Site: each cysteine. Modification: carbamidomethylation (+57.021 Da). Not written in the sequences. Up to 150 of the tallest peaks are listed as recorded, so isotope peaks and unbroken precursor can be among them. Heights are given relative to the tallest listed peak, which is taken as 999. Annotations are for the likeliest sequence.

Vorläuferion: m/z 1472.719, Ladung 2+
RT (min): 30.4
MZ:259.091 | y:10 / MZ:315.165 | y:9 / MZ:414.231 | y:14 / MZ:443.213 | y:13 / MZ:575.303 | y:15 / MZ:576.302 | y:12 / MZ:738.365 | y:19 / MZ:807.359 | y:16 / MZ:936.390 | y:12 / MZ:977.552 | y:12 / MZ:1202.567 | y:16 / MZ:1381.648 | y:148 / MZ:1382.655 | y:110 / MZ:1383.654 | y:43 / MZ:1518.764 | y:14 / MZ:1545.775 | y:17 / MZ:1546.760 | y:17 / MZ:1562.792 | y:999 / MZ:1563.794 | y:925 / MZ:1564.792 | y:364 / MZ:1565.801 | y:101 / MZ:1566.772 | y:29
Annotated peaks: no assignments
Matches: no confident match

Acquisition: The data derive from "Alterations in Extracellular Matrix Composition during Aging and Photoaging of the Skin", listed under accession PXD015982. Organism of origin: Homo sapiens. The proteins underwent trypsin digestion. The mass spectrometer used for acquisition was LTQ Orbitrap Velos.